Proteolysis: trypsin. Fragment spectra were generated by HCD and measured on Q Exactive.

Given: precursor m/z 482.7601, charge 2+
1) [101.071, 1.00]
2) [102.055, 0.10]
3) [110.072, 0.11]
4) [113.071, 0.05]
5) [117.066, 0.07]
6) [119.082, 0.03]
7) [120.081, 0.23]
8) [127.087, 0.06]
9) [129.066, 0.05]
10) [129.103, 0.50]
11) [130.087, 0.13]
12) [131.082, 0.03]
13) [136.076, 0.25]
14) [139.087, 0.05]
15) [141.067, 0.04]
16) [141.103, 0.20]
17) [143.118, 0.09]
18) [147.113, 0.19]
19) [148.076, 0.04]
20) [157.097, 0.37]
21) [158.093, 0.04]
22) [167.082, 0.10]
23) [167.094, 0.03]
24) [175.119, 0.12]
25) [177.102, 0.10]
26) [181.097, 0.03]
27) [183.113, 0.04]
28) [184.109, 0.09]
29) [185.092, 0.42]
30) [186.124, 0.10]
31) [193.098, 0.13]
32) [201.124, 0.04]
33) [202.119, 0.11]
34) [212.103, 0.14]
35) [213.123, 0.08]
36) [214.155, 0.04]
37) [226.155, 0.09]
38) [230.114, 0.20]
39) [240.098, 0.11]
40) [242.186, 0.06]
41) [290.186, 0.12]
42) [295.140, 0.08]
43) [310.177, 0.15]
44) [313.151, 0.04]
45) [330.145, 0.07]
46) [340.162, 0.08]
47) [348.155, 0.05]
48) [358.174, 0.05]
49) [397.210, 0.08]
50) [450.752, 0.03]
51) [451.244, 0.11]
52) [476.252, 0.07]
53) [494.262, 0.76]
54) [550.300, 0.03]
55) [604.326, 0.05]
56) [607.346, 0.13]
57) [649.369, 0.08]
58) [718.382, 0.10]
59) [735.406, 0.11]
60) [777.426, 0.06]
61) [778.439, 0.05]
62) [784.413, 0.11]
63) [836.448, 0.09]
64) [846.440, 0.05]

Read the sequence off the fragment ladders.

The neutral mass is 963.506 Da for the 2+ precursor at m/z 482.7601.

y series read C-terminus first; origin at water plus a proton (19.018):
y1 147.113: +128.095 = K
y2 310.177: +163.064 = Y
y3 397.210: +87.033 = S
y4 494.262: +97.052 = P
y5 607.346: +113.084 = L/I
y6 735.406: +128.060 = Q
y7 836.448: +101.042 = T
From the final y ion to the whole peptide (MH+): 128.06 = A with the terminal +57.02

b series from the N-terminal end, starting value H+ (1.007):
b1 129.066: +128.059 = A with the terminal +57.02
b2 230.114: +101.048 = T
b3 358.174: +128.060 = Q

The matched peptide reads [Carbamidomethyl]-ATQIPSYK and has a calculated mass of 963.503 Da. Caveat: nothing in these steps tells L from I.

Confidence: 90%
Assignments: a1+ = 101.07; y4+ = 494.26; y1-H2O+ = 129.10; internal PS = 185.09; internal PS-CO = 157.10; Imm-Y = 136.08; b2+ = 230.11; y1+ = 147.11; y2+ = 310.18; b2-H2O+ = 212.10; y1-NH3+ = 130.09; y5+ = 607.35; y6+ = 735.41; a2+ = 202.12; internal PS-H2O = 167.08; y6-NH3+ = 718.38; y7+ = 836.45; y3+ = 397.21; b3-H2O+ = 340.16; internal PSY-H2O = 330.15; y4-H2O+ = 476.25; b1+ = 129.07; internal PSY = 348.16; b3+ = 358.17; b5-H2O+ = 550.30